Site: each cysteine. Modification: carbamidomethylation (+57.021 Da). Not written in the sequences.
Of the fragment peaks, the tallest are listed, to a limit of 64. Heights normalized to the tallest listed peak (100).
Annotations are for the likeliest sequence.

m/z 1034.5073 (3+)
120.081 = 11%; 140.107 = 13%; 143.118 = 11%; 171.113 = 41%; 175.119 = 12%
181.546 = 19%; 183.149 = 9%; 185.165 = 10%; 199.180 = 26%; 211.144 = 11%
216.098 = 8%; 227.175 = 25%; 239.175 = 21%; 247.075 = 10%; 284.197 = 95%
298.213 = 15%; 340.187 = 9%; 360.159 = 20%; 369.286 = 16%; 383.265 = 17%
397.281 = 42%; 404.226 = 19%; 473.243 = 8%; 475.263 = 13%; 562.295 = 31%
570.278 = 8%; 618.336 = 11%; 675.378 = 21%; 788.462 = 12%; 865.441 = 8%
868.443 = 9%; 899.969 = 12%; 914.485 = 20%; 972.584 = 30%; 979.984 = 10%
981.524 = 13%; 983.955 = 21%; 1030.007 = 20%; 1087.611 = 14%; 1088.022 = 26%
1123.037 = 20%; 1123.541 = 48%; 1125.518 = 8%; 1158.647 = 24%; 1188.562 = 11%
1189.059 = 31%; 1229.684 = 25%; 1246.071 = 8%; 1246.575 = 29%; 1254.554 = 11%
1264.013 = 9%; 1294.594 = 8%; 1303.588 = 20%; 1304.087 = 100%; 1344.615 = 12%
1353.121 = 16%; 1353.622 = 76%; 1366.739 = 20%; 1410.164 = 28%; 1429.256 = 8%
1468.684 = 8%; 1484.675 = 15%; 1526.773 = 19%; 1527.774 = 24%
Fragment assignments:
143.12 → a2
171.11 → b2
175.12 → y1
199.18 → int IL-CO
216.10 → int SAG
227.18 → int IL
247.08 → int DM
284.20 → b3
298.21 → int K[+56.0262]L
369.29 → a4
397.28 → b4
404.23 → y4
475.26 → y5
562.30 → y6
675.38 → y7
788.46 → y8
972.58 → y9
1030.01 → y19 2+
1087.61 → y10
1123.04 → y21 2+
1123.54 → y21 2+ isotope
1158.65 → y11
1188.56 → y22 2+
1229.68 → y12
1246.07 → y23 2+
1303.59 → y24 2+
1344.62 → y25-NH3 2+
1353.12 → y25 2+
1366.74 → y13
1526.77 → y14
1527.77 → y14 isotope
Interpretation: VAILVDDMADTCGTICHAADK[+56.0262]LLSAGATR
Estimated confidence: 90%
Alternative assignments: none
Backbone bonds with an ion: 20 of 28
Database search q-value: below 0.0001
Order taken from the database: V1-A2, A9-D10, T11-I15, G26-T28

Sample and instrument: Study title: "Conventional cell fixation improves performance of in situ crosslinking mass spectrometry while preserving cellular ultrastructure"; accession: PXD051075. Species listed for the study: Escherichia coli and Homo sapiens. Sample conditions: strain: A549; material: cells; treatment: no fixation; dose: 1 mM labeling reagent; time: 30 min labeling; medium: Ham's F-12K with 10% FBS. The sample was digested using trypsin. The mass spectrometer used was Orbitrap Eclipse, with HCD as the fragmentation method.